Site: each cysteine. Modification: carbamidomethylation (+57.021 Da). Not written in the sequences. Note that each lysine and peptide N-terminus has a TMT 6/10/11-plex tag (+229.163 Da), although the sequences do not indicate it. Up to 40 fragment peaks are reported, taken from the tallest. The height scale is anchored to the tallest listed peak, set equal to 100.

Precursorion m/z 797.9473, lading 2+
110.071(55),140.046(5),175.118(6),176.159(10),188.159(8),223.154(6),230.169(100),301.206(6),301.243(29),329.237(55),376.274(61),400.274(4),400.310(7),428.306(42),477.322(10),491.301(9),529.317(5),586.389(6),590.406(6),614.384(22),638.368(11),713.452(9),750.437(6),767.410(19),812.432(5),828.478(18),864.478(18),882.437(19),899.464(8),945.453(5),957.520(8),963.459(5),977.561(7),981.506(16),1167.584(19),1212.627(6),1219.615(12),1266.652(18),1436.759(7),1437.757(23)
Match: VVWVDEFDK
Assignment confidence: very strong, 99%
Modified residues: only the fixed ones
Monoisotopic mass: 1593.8808 Da
Share of listed intensity explained: 70%
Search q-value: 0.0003
Precursor neutral mass: 1593.880 Da
Order not shown by the fragments: none
Fragment annotation: 230.169 (intact tag) | 376.274 (y1) | 329.237 (b1) | 428.306 (b2) | 301.243 (a1) | 614.384 (b3) | 882.437 (y5) | 767.410 (y4) | 1167.584 (y7) | 1266.652 (y8) | 828.478 (b5) | 981.506 (y6) | 1219.615 (b8) | 638.368 (y3) | 713.452 (b4) | 491.301 (y2) | 957.520 (b6) | 400.310 (a2) | 586.389 (a3)

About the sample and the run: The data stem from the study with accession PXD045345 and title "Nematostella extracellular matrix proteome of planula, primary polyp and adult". Taxon: Nematostella vectensis. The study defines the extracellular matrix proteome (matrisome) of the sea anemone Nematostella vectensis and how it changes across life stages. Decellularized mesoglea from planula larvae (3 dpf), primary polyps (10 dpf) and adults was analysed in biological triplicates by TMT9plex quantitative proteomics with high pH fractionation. Protease: trypsin. The experiment used Q Exactive as its mass spectrometer.